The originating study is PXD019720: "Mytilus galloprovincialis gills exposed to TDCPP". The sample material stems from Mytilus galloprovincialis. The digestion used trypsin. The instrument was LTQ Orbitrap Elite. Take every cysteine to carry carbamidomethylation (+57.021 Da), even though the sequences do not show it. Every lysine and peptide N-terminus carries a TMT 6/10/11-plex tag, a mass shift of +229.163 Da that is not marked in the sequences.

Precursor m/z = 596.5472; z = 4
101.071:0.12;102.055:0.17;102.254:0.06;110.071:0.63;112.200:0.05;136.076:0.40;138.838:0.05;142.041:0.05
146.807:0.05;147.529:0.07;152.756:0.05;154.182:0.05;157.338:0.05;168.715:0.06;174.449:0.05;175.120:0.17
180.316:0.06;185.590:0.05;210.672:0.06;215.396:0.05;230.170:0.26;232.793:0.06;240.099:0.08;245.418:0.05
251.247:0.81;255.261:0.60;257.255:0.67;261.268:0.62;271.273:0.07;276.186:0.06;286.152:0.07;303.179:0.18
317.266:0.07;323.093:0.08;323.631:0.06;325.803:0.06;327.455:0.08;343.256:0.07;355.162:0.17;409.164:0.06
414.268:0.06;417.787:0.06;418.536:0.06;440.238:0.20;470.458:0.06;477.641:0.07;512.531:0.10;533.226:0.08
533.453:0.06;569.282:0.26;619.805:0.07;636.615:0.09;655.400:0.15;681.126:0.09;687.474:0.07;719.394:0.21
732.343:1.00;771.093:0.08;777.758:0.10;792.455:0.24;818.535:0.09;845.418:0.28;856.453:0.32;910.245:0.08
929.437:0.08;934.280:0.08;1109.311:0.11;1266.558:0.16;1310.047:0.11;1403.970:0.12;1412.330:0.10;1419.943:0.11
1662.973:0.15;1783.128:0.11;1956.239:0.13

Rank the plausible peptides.
LM[+15.9949]QTHPEQAEQIYEHQR (confident, 99%)

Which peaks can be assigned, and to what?
101.071 = imm. Q, 102.055 = imm. E, 110.071 = imm. H, 136.076 = imm. Y, 175.120 = y1, 230.170 = whole tag, 286.152 = y2-NH3, 303.179 = y2, 343.256 = b1, 355.162 = internal PEQ, 440.238 = y3, 569.282 = y4, 655.400 = b4-CH4SO, 719.394 = b4, 732.343 = y5, 792.455 = b5-CH4SO, 845.418 = y6, 856.453 = b5

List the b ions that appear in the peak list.
b1, b4 and b5.

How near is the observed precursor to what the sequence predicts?
The error is +0.3 ppm relative to the theoretical m/z of 596.5470.